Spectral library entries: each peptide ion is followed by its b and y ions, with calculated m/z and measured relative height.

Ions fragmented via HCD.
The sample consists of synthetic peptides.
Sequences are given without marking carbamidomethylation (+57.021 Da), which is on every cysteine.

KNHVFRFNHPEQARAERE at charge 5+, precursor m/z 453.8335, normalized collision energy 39
BEGIN PEAKS
• 148.060 — 9 [y1]
• 243.145 — 2 [b2]
• 287.151 — 9 [y7 3+]
• 304.162 — 18 [y2]
• 330.675 — 1 [y5 2+]
• 362.516 — 27 [y9 3+]
• 366.193 — 16 [y6 2+]
• 380.204 — 4 [b3]
• 408.202 — 3 [y10 3+]
• 430.223 — 90 [y7 2+]
• 433.204 — 7 [y3]
• 446.217 — 1 [y11 3+]
• 494.744 — 93 [y8 2+]
• 495.239 — 46 [y12 3+]
• 504.241 — 26 [y4]
• 522.280 — 12 [b8 2+]
• 543.270 — 100 [y9 2+]
• 547.273 — 6 [y13 3+]
• 590.810 — 2 [b9 2+]
• 596.296 — 24 [y14 3+]
• 611.800 — 7 [y10 2+]
• 626.341 — 18 [b5]
• 629.319 — 27 [y15 3+]
• 668.821 — 5 [y11 2+]
• 675.005 — 2 [y16 3+]
• 731.379 — 2 [y6]
• 742.355 — 7 [y12 2+]
• 803.405 — 2 [b13 2+]
• 943.474 — 3 [y15 2+]
• 1043.553 — 3 [b8]
END PEAKS

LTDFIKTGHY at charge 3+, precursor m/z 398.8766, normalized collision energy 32
BEGIN PEAKS
• 182.081 — 15 [y1]
• 215.139 — 5 [b2]
• 303.156 — 4 [y5 2+]
• 319.140 — 45 [y2]
• 330.166 — 5 [b3]
• 359.698 — 5 [y6 2+]
• 376.162 — 26 [y3]
• 433.232 — 21 [y7 2+]
• 477.209 — 51 [y4]
• 490.745 — 20 [y8 2+]
• 541.269 — 11 [y9 2+]
• 605.304 — 100 [y5]
• 718.388 — 47 [y6]
• 865.457 — 24 [y7]
• 980.484 — 4 [y8]
END PEAKS

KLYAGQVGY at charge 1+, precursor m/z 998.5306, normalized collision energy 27
BEGIN PEAKS
• 242.186 — 2 [b2]
• 338.171 — 4 [y3]
• 405.250 — 11 [b3]
• 466.230 — 2 [y4]
• 476.287 — 24 [b4]
• 523.251 — 2 [y5]
• 533.308 — 14 [b5]
• 594.288 — 7 [y6]
• 661.367 — 42 [b6]
• 757.352 — 13 [y7]
• 760.435 — 100 [b7]
• 817.457 — 27 [b8]
• 870.436 — 6 [y8]
END PEAKS

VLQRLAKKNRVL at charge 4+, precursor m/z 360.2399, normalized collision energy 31
BEGIN PEAKS
• 213.160 — 2 [b2]
• 315.208 — 8 [y5 2+]
• 366.580 — 1 [y9 3+]
• 379.256 — 4 [y6 2+]
• 387.271 — 2 [y3]
• 403.263 — 6 [b10 3+]
• 409.267 — 55 [y10 3+]
• 414.774 — 2 [y7 2+]
• 446.961 — 100 [y11 3+]
• 471.316 — 1 [y8 2+]
• 501.314 — 24 [y4]
• 549.367 — 4 [y9 2+]
• 604.391 — 2 [b10 2+]
• 613.396 — 18 [y10 2+]
• 629.409 — 18 [y5]
• 757.504 — 3 [y6]
END PEAKS

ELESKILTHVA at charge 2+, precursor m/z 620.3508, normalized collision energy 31
BEGIN PEAKS
• 189.123 — 35 [y2]
• 243.134 — 46 [b2]
• 326.182 — 43 [y3]
• 372.177 — 16 [b3]
• 427.230 — 39 [y4]
• 434.766 — 20 [y8 2+]
• 499.287 — 21 [y9 2+]
• 526.293 — 100 [b9 2+]
• 540.314 — 35 [y5]
• 555.830 — 22 [y10 2+]
• 575.827 — 43 [b10 2+]
• 653.398 — 45 [y6]
• 700.388 — 21 [b6]
• 781.493 — 21 [y7]
• 813.472 — 11 [b7]
• 868.525 — 66 [y8]
• 914.519 — 43 [b8]
• 997.568 — 58 [y9]
• 1051.578 — 34 [b9]
END PEAKS

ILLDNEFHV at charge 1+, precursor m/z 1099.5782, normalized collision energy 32
BEGIN PEAKS
• 227.175 — 24 [b2]
• 255.145 — 100 [y2]
• 402.214 — 44 [y3]
• 531.256 — 9 [y4]
• 569.329 — 8 [b5]
• 645.299 — 24 [y5]
• 698.372 — 26 [b6]
• 760.326 — 18 [y6]
• 845.440 — 8 [b7]
• 873.410 — 20 [y7]
• 982.499 — 47 [b8]
END PEAKS